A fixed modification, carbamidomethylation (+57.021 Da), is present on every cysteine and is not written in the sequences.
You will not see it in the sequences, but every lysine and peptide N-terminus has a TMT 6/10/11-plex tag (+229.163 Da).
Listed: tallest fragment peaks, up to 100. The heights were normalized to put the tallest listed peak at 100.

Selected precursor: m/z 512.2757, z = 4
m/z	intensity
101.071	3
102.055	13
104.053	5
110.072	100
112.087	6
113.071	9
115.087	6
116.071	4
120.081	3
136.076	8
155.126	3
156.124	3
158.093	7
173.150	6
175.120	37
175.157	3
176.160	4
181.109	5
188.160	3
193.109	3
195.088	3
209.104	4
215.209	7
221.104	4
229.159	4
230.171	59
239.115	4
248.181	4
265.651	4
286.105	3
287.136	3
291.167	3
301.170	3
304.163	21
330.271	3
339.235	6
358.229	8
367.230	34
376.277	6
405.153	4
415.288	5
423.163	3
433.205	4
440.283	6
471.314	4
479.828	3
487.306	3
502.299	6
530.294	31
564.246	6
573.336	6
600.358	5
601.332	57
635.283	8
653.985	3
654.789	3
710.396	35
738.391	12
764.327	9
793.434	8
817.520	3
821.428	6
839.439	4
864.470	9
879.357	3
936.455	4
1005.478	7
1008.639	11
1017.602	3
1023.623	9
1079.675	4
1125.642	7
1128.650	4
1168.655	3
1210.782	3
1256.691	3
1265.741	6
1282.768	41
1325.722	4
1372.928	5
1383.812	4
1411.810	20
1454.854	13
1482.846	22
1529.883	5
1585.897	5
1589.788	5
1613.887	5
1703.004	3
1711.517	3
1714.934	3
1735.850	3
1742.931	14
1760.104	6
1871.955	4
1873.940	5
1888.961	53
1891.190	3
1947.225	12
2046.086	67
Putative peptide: ARPGGKAADEAMEER - 99%
Calculated monoisotopic mass: 2045.0730 Da | Matched intensity: 40% | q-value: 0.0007 | Protein's organism: Homo sapiens | Order taken from the database: A1-R2, P3-A8
Assignments:
- immonium E, 102.055
- immonium M, 104.053
- immonium R-NH3, 112.087
- y1-NH3, 158.093
- y1, 175.120
- b2++, 229.159
- intact tag, 230.171
- y2-NH3, 287.136
- y2, 304.163
- y3, 433.205
- b2-NH3, 440.283
- y4, 564.246
- y5, 635.283
- y6, 764.327
- y7, 879.357
- b6-NH3, 1008.639
- b7-NH3, 1079.675
- b9-NH3, 1265.741
- b9, 1282.768
- a10, 1383.812
- b10, 1411.810
- a11, 1454.854
- b11, 1482.846
- a12, 1585.897
- y13, 1589.788
- b12, 1613.887
- a13, 1714.934
- b13, 1742.931
- precursor, 2046.086

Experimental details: Sample origin: Homo sapiens. Conditions of this sample: strain: iPSC line with NKX2-1 GFP and SFTPC tdTomato reporters; material: iPSC-derived alveolar epithelial type 2 cells; genotype: doxycycline-inducible KRAS G12D in AAVS1; extract: whole proteome; tmt mix: doxycycline vs vehicle. Cleaved with trypsin. The mass spectrometer used for acquisition was Q Exactive HF-X. These are deconvoluted peaks, so an ion of higher charge, the precursor included, can appear at its 1+ m/z.